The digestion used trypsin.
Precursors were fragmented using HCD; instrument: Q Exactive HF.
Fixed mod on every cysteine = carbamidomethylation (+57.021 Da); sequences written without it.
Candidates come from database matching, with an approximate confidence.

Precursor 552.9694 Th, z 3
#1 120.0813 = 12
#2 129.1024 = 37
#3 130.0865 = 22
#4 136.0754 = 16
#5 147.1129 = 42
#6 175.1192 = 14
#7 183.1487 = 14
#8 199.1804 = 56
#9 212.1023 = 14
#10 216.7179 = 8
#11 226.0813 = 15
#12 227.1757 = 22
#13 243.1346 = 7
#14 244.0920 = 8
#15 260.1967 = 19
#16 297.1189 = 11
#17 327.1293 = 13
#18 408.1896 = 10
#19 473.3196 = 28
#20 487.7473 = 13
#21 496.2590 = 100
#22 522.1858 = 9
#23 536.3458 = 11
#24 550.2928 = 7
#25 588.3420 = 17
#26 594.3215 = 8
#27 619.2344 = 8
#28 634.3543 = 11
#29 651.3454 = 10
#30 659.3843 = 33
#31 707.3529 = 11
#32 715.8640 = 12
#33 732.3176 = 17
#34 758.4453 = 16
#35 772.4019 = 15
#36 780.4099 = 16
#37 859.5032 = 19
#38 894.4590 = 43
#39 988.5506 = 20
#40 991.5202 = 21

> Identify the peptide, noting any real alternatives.
1) ILENAQETVADGLRK 99%

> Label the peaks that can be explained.
147.1129 = y1; 473.3196 = y4; 588.3420 = y5; 659.3843 = y6; 758.4453 = y7; 859.5032 = y8; 988.5506 = y9; 594.3215 = y11++; 651.3454 = y12++; 715.8640 = y13++; 772.4019 = y14++; 227.1757 = b2; 129.1024 = y1-H2O; 130.0865 = y1-NH3; 550.2928 = y10-NH3++; 707.3529 = y13-NH3++; 199.1804 = a2; 226.0813 = int(EN-H2O); 243.1346 = int(LE); 244.0920 = int(EN)